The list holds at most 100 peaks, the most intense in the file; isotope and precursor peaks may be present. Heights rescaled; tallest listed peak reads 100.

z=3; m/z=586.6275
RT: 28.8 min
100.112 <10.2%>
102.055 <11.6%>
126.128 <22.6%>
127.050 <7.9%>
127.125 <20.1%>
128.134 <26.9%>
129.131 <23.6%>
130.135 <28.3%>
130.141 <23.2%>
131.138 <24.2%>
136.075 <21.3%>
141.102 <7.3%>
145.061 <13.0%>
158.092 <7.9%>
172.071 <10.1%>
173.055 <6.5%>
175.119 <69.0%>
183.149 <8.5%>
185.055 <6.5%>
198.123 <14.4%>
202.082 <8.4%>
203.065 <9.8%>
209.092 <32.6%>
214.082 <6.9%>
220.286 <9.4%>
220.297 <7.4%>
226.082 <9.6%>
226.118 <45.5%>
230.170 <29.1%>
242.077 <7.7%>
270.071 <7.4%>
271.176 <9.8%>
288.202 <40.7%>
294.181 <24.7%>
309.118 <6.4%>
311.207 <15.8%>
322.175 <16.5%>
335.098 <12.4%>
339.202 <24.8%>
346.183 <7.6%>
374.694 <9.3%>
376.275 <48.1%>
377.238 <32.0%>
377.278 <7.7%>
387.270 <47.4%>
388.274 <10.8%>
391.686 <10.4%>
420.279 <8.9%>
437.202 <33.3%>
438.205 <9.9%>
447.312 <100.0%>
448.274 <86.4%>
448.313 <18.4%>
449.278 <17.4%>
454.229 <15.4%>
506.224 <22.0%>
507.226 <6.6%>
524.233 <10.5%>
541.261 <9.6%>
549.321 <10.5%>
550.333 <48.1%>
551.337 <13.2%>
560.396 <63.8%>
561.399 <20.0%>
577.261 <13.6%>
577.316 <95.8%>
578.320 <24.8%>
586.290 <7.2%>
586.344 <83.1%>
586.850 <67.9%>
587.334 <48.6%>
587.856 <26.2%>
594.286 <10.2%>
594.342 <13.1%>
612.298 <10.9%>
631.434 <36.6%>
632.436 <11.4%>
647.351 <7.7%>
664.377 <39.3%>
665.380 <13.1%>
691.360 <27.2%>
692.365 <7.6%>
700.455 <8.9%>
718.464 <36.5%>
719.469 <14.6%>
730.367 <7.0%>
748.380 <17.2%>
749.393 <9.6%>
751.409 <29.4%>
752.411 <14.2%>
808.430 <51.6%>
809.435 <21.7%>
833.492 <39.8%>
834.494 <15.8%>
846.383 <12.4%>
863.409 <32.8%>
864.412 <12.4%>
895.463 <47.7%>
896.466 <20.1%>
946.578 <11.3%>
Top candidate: (+229.16)-FAENGDSGSNYVIR
ID confidence: almost certain
Other candidates: n/a
Formula: C73[13C]4H117N20[15N]O26
Share of listed intensity explained: 51%
Bonds covered: 13 of 13
Taxon: Oceanidesulfovibrio marinus
Neutral mass: 1756.861 Da
Order not shown by the fragments: none
Labelled peaks: 577.316 b3+, 448.274 b2+, 175.119 y1+, 808.430 y7+, 550.333 y4+, 895.463 y8+, 387.270 y3+, 288.202 y2+, 664.377 y5+, 863.409 b6+, 377.238 b1+, 751.409 y6+, 230.170 intact tag, 130.135 reporter, 691.360 b4+, 128.134 reporter, 578.320 b3+ M+1, 131.138 reporter, 129.131 reporter, 130.141 reporter, 126.128 reporter, 809.435 y7+ M+1, 136.075 Imm-Y, 896.466 y8+ M+1, 127.125 reporter, 449.278 b2+ M+1, 748.380 b5+, 752.411 y6+ M+1, 551.337 y4+ M+1, 665.380 y5+ M+1, 145.061 internal-SG, 864.412 b6+ M+1, 846.383 b6-NH3+, 102.055 Imm-E, 388.274 y3+ M+1, 549.321 a3+, 172.071 internal-NG, 271.176 y2-NH3+, 203.065 internal-DS, 420.279 a2+, 202.082 internal-SN, 158.092 y1-NH3+, 127.050 internal-SG-H2O, 647.351 y5-NH3+, 692.365 b4+ M+1, 730.367 b5-H2O+, 185.055 internal-DS-H2O, 173.055 internal-GD

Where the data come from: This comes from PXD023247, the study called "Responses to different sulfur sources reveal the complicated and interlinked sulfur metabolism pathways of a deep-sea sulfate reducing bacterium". The material is from Oceanidesulfovibrio marinus. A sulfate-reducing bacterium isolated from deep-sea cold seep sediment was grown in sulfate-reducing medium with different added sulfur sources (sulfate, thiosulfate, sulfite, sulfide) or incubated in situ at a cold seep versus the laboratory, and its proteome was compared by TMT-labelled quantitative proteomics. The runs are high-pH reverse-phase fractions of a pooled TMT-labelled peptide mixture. Conditions of this sample: run type: fraction series; strain: CS1; material: cells. Proteolysis was carried out with trypsin. Instrument = Q Exactive Plus; fragmentation = HCD.